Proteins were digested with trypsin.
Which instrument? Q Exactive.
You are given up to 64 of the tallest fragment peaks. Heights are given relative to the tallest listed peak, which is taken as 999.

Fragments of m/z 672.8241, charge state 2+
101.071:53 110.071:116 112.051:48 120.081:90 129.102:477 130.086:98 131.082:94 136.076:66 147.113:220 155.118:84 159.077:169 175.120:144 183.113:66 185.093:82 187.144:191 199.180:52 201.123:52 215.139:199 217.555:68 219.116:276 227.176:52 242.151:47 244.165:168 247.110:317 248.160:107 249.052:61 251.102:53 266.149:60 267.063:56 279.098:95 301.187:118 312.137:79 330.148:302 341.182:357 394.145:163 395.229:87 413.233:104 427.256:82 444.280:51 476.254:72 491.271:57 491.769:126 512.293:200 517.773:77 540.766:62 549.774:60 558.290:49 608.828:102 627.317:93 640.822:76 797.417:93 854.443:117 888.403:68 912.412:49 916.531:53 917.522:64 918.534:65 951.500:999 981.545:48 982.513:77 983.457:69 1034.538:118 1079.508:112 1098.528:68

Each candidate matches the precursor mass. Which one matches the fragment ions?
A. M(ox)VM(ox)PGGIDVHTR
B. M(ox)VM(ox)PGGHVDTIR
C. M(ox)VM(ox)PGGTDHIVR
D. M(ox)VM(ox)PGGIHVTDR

Candidate A.

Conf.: firm
Fragment annotation:
  951.500 y9
  247.110 b2
  330.148 b3-CH4SO
  219.116 a2
  512.293 y4
  394.145 b3
  175.120 y1
  1034.538 y10-CH4SO
  854.443 y8
  110.071 imm. H
  413.233 y3
  627.317 y5
  797.417 y7
  517.773 y10-CH4SO 2+
  640.822 precursor-CH4SO 2+
  476.254 y9 2+
  1098.528 y10
  183.113 b2-CH4SO
  540.766 y10-H2O 2+
  549.774 y10 2+